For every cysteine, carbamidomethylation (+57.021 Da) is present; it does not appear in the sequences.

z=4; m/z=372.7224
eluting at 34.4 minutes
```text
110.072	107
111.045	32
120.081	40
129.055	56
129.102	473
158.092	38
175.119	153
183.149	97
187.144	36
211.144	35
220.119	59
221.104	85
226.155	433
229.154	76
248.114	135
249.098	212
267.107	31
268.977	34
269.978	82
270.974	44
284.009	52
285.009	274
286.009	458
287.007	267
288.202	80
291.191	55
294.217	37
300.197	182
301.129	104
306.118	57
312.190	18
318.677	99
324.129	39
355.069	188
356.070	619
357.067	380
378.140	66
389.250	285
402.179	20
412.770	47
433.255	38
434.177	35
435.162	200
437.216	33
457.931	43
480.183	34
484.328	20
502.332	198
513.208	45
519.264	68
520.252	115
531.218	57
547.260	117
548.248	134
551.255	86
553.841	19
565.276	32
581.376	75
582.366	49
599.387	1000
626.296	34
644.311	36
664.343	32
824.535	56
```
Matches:
1) VQHEGLPKPLTLR 99%
Mods: none
Elemental formula: C67H114N20O18
Calculated mass: 1486.8620 Da
Error: -1.0 ppm
Matched intensity: 32%
Measured neutral mass: 1486.860 Da
Residues whose order the peaks leave open: V1-G5, P7-K8
Ion assignments: {"H immonium": 110.07, "y_1-NH3": 158.09, "y_1": 175.12, "y_2": 288.20, "y_5-H2O++": 291.19, "y_5++": 300.20, "internal HEG-H2O": 306.12, "internal PLT": 312.19, "internal HEG": 324.13, "y_3": 389.25, "y_7++": 412.77, "internal HEGL": 437.22, "y_4-H2O": 484.33, "y_4": 502.33, "b_5": 551.26, "y_5-H2O": 581.38, "y_5-NH3": 582.37, "y_5": 599.39, "b_6": 664.34, "y_7": 824.54}

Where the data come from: The sample analysed here came from Homo sapiens. The spectra were recorded with HCD fragmentation.